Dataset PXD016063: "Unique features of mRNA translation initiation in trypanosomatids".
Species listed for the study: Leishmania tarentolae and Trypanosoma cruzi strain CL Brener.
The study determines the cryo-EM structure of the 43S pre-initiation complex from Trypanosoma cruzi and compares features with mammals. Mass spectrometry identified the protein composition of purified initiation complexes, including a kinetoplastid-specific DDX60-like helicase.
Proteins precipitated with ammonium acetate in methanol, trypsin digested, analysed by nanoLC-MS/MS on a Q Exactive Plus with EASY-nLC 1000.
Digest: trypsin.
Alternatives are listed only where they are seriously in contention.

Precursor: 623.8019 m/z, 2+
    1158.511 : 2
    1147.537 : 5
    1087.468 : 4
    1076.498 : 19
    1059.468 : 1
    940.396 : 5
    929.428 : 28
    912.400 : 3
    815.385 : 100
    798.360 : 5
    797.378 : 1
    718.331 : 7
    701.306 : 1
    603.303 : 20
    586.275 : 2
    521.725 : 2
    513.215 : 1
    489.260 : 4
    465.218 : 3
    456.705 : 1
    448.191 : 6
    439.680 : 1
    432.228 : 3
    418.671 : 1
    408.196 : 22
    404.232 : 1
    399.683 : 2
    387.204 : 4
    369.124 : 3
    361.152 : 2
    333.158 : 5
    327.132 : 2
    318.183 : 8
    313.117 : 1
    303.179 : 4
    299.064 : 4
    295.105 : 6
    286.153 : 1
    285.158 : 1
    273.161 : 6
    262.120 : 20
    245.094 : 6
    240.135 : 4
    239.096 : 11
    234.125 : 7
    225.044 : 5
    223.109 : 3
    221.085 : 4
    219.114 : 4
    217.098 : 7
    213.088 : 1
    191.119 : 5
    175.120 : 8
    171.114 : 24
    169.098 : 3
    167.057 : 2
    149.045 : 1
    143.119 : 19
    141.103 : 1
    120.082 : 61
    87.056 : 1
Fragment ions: 175.120 = y1, 303.179 = y2, 489.260 = y3, 603.303 = y4, 718.331 = y5, 815.385 = y6, 408.196 = y6++, 929.428 = y7, 465.218 = y7++, 1076.498 = y8, 1147.537 = y9, 171.114 = b2, 318.183 = b3, 432.228 = b4, 286.153 = y2-NH3, 586.275 = y4-NH3, 701.306 = y5-NH3, 797.378 = y6-H2O, 798.360 = y6-NH3, 399.683 = y6-NH3++, 912.400 = y7-NH3, 456.705 = y7-NH3++, 1059.468 = y8-NH3, 143.119 = a2, 404.232 = a4, 191.119 = internal AF-CO, 213.088 = internal PD, 219.114 = internal AF, 234.125 = internal FN-CO, 262.120 = internal FN, 327.132 = internal NPD, 333.158 = internal AFN, 513.215 = internal PDNW, 87.056 = immonium N, 120.082 = immonium F
Peptide call: VAFNPDNWQR
Chance of being right: 99%
Not ruled out: nothing close
Chemical formula: C56H79N17O16; Precursor error: +0.1 ppm; Explained intensity: 81%; Backbone bonds with an ion: 9 of 9; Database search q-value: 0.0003; Protein: ATP-dependent DEAD/H RNA helicase (Tc00.1047053508153.1050, Q4E5Z1); Protein positions: 1021-1030; Taxon: Trypanosoma cruzi; Order taken from the database: none